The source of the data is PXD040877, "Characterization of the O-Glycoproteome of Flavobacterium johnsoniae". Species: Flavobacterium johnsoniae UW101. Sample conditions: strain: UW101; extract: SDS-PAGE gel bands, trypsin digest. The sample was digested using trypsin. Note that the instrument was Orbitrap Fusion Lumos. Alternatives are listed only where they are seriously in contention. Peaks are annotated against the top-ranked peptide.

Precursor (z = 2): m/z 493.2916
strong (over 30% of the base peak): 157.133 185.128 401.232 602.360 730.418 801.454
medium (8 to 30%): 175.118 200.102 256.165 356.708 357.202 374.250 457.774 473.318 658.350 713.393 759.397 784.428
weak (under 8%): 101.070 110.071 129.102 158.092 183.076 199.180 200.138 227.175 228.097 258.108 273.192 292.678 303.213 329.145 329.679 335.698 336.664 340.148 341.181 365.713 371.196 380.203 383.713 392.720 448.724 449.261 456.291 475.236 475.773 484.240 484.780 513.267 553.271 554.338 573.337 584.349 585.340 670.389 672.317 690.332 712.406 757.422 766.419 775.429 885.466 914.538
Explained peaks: 175.118 y1 | 303.213 y2 | 374.250 y3 | 473.318 y4 | 602.360 y5 | 730.418 y6 | 365.713 y6²⁺ | 801.454 y7 | 401.232 y7²⁺ | 914.538 y8 | 457.774 y8²⁺ | 185.128 b2 | 256.165 b3 | 513.267 b5 | 158.092 y1-NH3 | 456.291 y4-NH3 | 584.349 y5-H2O | 585.340 y5-NH3 | 292.678 y5-H2O²⁺ | 712.406 y6-H2O | 713.393 y6-NH3 | 356.708 y6-H2O²⁺ | 357.202 y6-NH3²⁺ | 784.428 y7-NH3 | 392.720 y7-NH3²⁺ | 449.261 y8-NH3²⁺ | 157.133 a2 | 484.780 parent-NH3²⁺ | 200.102 int AQ | 200.138 int AK | 258.108 int QE | 329.145 int AQE | 101.070 Imm-Q
Rank 1: ALAQEVAKR
Confidence: very strong, 99%
Chemical formula: C42H76N14O13
Matched intensity: 84%
Cleavages seen: 8 of 8
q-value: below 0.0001
Protein match: Short-chain dehydrogenase/reductase SDR (Fjoh_1107, A5FKY1)
Protein's organism: Flavobacterium johnsoniae
Observed mass: 984.569 Da
Stretches of unproven order: none